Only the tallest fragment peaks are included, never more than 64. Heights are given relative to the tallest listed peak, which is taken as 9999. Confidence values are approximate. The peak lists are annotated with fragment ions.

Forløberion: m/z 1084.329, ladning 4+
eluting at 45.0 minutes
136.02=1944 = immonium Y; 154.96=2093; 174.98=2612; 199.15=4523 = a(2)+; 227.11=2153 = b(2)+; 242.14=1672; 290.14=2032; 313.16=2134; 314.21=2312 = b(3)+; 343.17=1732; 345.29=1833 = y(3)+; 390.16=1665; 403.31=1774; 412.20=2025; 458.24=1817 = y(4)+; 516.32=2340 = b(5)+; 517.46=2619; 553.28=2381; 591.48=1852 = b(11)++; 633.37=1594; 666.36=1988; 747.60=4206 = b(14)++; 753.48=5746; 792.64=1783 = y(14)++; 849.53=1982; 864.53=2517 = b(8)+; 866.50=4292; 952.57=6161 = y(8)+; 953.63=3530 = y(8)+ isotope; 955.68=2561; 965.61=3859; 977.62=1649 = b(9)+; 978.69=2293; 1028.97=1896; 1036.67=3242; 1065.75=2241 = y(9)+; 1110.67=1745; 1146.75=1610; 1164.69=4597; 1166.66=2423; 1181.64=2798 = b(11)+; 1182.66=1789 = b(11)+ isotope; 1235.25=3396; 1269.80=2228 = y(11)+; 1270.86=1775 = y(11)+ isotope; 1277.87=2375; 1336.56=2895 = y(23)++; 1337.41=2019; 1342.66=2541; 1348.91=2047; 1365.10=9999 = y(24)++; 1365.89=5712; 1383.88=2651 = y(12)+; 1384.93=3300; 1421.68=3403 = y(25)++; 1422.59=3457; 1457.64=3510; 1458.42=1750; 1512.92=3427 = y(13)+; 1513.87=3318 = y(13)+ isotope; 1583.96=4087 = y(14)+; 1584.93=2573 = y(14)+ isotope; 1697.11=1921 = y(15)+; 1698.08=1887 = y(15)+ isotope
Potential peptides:
1. LISMAYGQIGM(ox)IQALGGFFTYFVILAENGFLPFHLLGIR	firm
Chemical formula: C208H313N47O50S2
Monoisotopic mass: 4333.2836 Da
Share of listed intensity explained: 48%
Backbone bonds with an ion: 18 of 38
Protein: Sodium/potassium-transporting ATPase subunit alpha-1 (Atp1a1, Q8VDN2)
Residues: 849-887
Taxon: Mus musculus

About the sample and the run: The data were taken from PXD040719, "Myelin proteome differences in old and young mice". Sample organism: Mus musculus. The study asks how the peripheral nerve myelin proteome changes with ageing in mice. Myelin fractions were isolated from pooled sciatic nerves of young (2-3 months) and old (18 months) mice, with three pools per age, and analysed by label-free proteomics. Sample conditions: strain: C57BL/6J; material: sciatic nerve myelin fraction (pooled nerves); extract: myelin isolated by sucrose gradient ultracentrifugation. Proteolytic enzyme: trypsin. Fragmentation by HCD; spectra measured on Orbitrap Fusion Lumos. Fragment tolerance: 0.5 m/z.